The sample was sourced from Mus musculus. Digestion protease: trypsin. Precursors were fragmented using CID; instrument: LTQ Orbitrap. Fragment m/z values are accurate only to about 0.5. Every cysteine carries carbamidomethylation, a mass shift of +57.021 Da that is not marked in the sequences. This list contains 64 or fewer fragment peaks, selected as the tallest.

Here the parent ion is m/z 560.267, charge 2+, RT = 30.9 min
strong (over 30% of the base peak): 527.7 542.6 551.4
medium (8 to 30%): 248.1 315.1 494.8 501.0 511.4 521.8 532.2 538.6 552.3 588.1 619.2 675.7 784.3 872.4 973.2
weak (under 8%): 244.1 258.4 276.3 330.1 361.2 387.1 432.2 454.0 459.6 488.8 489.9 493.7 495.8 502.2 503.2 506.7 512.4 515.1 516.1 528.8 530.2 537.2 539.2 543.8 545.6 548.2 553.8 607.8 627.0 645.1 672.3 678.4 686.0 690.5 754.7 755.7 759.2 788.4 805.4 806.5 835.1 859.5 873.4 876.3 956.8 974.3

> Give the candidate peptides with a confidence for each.
[Carbamyl]-AEADASGNLTK (probable)

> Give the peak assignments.
ion	m/z
y2	248.1
y3	361.2
y5	532.2
y6	619.2
y8	805.4
y9	876.3
b2	244.1
b3	315.1
b5	501.0
b6	588.1
b7	645.1
b8	759.2
b9	872.4
b10	973.2
y7-H2O	672.3
y8-NH3	788.4
prec-H2O++	551.4
b5 isotope	502.2
b9 isotope	873.4
b10 isotope	974.3

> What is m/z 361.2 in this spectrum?
m/z 361.2 corresponds to y3, i.e. the last 3 residues (LTK), charge 1+.

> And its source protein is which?
A-kinase anchor protein 12 (Akap12, Q9WTQ5), residues 1633 to 1643.